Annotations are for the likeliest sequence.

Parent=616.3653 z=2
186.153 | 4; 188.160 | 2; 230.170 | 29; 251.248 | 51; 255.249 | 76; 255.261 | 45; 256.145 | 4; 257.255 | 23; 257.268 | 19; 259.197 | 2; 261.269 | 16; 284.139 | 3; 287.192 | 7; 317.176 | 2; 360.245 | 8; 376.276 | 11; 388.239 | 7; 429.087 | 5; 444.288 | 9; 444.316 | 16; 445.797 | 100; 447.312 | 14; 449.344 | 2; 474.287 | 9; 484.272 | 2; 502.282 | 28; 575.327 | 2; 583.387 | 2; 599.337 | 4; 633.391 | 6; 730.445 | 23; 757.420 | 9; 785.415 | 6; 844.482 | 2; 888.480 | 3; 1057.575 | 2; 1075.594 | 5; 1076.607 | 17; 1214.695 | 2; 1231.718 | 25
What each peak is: 230.170 (cleaved tag), 259.197 (a1), 287.192 (b1), 360.245 (a2), 376.276 (y1), 388.239 (b2), 447.312 (y2), 474.287 (a3), 484.272 (b3-H2O), 502.282 (b3), 599.337 (b4), 633.391 (y3), 730.445 (y4), 757.420 (a5), 785.415 (b5), 844.482 (y5), 1231.718 (parent)
Sequence: [+229.1629]-GTNPWAK[+229.1629]
Match confidence: near certain
Modifications: a TMT 6/10/11-plex tag on the N-terminus and a TMT 6/10/11-plex tag on K7; Chemical formula: C51[13C]8H92N12[15N]2O14; Calculated monoisotopic mass: 1230.7127 Da; Mass error: +2.8 ppm; Residues whose order the peaks leave open: none

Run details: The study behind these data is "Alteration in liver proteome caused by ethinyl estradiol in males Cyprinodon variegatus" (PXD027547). Sample organism: Cyprinodon variegatus. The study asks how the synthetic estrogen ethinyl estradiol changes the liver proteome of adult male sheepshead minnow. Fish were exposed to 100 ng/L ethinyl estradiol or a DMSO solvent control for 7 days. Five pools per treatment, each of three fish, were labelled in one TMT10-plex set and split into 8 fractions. Liver proteins extracted in urea/thiourea/CHAPS by sonication, acetone precipitated, trypsin digested, TMT10-plex labelled, pooled, high-pH reversed-phase fractionated into 8 fractions; nanoLC (EASY-nLC) ESI-MS/MS on LTQ Orbitrap Elite. Experimental condition: run type: fraction series; material: liver; sex: male; TMT mix: 5 ethinyl estradiol 100 ng/L pools and 5 solvent control (DMSO) pools; time: 7 days exposure. Digested with trypsin. Measured on LTQ Orbitrap Elite.